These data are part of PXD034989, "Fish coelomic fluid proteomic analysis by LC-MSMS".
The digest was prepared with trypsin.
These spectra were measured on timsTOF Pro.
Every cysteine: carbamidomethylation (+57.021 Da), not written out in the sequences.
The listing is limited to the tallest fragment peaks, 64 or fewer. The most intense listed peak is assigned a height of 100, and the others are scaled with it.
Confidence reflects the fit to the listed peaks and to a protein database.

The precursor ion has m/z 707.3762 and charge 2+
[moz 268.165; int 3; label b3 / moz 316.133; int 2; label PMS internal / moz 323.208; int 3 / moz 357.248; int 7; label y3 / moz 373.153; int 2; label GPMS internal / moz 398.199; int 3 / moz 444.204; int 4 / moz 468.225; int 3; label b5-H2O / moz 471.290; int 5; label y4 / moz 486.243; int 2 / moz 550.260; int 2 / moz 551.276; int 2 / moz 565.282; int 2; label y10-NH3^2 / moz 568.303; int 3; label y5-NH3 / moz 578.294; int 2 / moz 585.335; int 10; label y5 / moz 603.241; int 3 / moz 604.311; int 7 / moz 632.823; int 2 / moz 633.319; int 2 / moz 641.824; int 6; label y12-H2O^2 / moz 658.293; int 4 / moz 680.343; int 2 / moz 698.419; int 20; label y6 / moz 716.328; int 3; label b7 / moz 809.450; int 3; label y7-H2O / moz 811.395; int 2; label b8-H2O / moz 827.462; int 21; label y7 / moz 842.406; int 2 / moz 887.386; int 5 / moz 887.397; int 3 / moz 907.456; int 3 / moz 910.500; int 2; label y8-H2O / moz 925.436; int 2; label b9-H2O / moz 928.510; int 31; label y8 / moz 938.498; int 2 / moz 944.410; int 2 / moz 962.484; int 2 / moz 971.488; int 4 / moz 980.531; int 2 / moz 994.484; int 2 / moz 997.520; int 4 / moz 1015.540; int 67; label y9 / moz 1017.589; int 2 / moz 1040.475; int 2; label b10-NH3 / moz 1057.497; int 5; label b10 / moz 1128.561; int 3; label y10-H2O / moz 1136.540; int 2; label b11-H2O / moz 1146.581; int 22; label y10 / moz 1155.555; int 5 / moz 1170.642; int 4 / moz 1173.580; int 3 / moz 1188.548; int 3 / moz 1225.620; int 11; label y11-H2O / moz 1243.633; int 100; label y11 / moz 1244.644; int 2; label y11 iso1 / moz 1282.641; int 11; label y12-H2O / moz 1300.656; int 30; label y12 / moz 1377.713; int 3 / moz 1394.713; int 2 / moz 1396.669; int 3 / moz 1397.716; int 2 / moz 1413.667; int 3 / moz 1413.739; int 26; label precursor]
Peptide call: LGPMSTELNNPLK 99%
Elemental formula: C61H104N16O20S
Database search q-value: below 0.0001
Residues the ladder does not order: P11-K13